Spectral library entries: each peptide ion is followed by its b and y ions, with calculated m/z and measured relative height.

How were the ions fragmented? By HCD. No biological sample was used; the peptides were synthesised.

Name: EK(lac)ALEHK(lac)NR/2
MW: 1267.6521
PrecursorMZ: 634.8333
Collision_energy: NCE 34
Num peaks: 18
175.119 38 y1+
289.162 15 y2+
313.672 11 y4++
330.166 27 b2+
378.193 3 y5++
401.203 27 b3+
434.735 7 y6++
470.254 14 y7++
489.278 29 y3+
514.287 3 b4+
570.312 17 y8++
626.337 100 y4+
643.330 3 b5+
755.379 55 y5+
780.389 4 b6+
868.464 51 y6+
939.501 87 y7+
1094.548 3 b8+

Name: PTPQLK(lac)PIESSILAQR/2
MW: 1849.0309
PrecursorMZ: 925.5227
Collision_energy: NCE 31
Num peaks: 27
175.119 28 y1+
199.108 12 b2+
303.178 6 y2+
374.215 11 y3+
424.219 15 b4+
487.299 1 y4+
537.303 10 b5+
557.317 3 y10++
657.375 4 y11++
687.415 1 y6+
713.917 1 y12++
737.419 10 b6+
774.438 6 b14++
774.447 6 y7+
826.473 25 y14++
834.472 1 b7+
876.996 1 y15++
903.489 9 y8+
1016.573 2 y9+
1076.599 1 b9+
1113.626 100 y10+
1250.663 1 b11+
1313.742 22 y11+
1426.826 9 y12+
1554.885 2 y13+
1651.938 1 y14+
1675.927 1 b15+

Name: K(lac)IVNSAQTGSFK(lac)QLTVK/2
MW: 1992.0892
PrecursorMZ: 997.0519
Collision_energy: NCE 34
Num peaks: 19
147.113 21 y1+
246.181 10 y2+
314.207 100 b2+
347.229 20 y3+
413.276 46 b3+
460.313 25 y4+
527.319 12 b4+
588.372 31 y5+
614.351 12 b5+
788.488 28 y6+
935.556 11 y7+
1022.588 16 y8+
1079.609 50 y9+
1180.657 60 y10+
1308.716 33 y11+
1379.753 35 y12+
1466.785 38 y13+
1580.828 40 y14+
1679.896 25 y15+

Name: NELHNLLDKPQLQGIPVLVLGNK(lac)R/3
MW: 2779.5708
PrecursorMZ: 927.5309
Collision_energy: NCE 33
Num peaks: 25
175.119 4 y1+
244.093 12 b2+
357.177 3 b3+
489.278 2 y3+
494.236 9 b4+
534.332 3 y9++
546.299 12 y4+
608.279 9 b5+
659.383 7 y5+
721.363 8 b6+
758.452 9 y6+
772.415 2 b13++
834.447 7 b7+
871.536 15 y7+
949.474 12 b8+
970.604 6 y8+
1067.657 100 y9+
1077.569 5 b9+
1144.178 5 y20++
1180.741 4 y10+
1237.763 8 y11+
1365.821 7 y12+
1478.905 3 y13+
1543.823 4 b13+
1704.017 4 y15+

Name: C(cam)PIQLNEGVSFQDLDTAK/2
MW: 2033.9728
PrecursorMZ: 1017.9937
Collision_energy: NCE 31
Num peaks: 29
147.113 53 y1+
218.150 17 y2+
258.091 33 b2+
319.198 39 y3+
371.175 100 b3+
434.225 12 y4+
499.233 42 b4+
547.309 7 y5+
612.317 29 b5+
662.336 38 y6+
726.360 8 b6+
790.394 14 y7+
855.403 15 b7+
889.452 4 y16++
912.424 11 b8+
937.463 17 y8+
937.978 14 y17++
1011.493 25 b9+
1024.495 40 y9+
1098.525 1 b10+
1180.584 38 y11+
1245.593 10 b11+
1309.627 15 y12+
1373.652 5 b12+
1423.670 30 y13+
1488.679 4 b13+
1536.754 38 y14+
1664.813 5 y15+
1716.790 2 b15+

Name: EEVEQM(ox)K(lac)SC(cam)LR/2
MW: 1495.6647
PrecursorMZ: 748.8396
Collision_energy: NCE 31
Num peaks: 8
175.119 100 y1+
259.092 93 b2+
288.203 16 y2+
358.161 15 b3+
487.203 6 b4+
615.262 10 b5+
661.784 1 b10++
762.297 6 b6+

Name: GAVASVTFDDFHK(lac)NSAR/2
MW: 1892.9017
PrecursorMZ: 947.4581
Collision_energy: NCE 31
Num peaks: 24
129.066 6 b2+
175.119 42 y1+
228.134 100 b3+
246.156 13 y2+
299.171 28 b4+
333.188 15 y3+
386.203 21 b5+
447.231 42 y4+
485.272 3 b6+
523.754 6 y8++
581.268 7 y9++
586.320 2 b7+
647.347 29 y5+
705.326 59 y11++
754.860 8 y12++
784.406 32 y6+
798.376 41 y13++
833.895 19 y14++
883.429 10 y15++
931.474 35 y7+
963.442 15 b10+
1046.501 13 y8+
1161.528 10 y9+
1308.597 2 y10+